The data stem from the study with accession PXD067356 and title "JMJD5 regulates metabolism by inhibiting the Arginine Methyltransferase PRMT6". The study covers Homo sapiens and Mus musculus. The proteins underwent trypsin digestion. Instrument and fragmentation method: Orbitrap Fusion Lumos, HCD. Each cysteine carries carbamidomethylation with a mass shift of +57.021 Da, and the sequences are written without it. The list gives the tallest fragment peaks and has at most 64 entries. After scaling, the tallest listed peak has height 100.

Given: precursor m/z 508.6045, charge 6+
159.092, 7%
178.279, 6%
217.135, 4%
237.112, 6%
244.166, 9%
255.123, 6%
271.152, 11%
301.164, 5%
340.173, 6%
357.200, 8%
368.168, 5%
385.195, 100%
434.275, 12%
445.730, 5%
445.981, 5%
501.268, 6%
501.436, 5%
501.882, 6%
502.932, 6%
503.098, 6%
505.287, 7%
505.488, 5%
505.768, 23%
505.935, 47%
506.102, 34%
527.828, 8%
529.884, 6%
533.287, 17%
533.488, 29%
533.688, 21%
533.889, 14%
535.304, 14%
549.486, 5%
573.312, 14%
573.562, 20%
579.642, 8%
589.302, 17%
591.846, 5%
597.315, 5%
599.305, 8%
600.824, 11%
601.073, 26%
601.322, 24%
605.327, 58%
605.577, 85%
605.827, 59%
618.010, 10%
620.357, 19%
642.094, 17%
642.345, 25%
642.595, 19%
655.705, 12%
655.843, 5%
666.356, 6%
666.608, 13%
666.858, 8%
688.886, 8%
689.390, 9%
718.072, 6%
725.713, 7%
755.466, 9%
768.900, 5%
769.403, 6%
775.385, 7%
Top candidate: RNNPFQFRHLSLCHGLSDLARVPSPK
Assignment confidence: 90%
Modified residues: only the fixed ones
Chemical formula: C134H212N44O36S
Calculated mass: 3045.5832 Da
Matched intensity: 33%
Peaks accounted for: 244.166 is y_2, 434.275 is y_8^2, 535.304 is y_10^2, 591.846 is y_11^2, 620.357 is y_12^2, 688.886 is y_13^2, 768.900 is y_14^2, 579.642 is y_16^3, 271.152 is b_2, 385.195 is b_3, 599.305 is b_9^2, 655.843 is b_10^2, 368.168 is b_3-17, 505.768 is p-17^6, 505.935 is p-17^6 M+1, 506.102 is p-17^6 M+2, 689.390 is y_13^2 M+1, 769.403 is y_14^2 M+1